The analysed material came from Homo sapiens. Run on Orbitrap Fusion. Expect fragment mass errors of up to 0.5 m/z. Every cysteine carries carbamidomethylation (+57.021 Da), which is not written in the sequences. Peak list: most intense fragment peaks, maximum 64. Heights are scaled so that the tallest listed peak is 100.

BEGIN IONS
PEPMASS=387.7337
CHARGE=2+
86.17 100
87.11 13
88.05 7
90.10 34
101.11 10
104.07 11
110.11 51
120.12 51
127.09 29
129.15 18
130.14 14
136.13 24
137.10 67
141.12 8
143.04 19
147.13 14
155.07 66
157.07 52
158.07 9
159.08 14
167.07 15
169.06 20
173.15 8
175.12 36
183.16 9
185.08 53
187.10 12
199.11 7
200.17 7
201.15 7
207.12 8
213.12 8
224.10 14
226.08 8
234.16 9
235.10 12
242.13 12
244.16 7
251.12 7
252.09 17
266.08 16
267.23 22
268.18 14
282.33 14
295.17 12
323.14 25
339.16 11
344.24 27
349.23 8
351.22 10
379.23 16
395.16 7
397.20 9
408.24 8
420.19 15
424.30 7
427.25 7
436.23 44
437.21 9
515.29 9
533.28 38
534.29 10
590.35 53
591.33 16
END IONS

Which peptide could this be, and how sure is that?
  SPGPPALK(+8.01) | firm, 99%

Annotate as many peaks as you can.
155.07 y(1) +K(+8.01), 268.18 y(2) +L, 436.23 y(4) +PA, 533.28 y(5) +P, 267.23 y(5)++, 590.35 y(6) +G, 344.24 y(7)++ +P, 185.08 b(2) +SP, 242.13 b(3) +G, 137.10 y(1)-H2O, 251.12 y(2)-NH3, 167.07 b(2)-H2O, 224.10 b(3)-H2O, 157.07 a(2), 339.16 b(4) or y(3), 86.17 immonium L/I, 437.21 y(4) 13C, 534.29 y(5) 13C, 591.33 y(6) 13C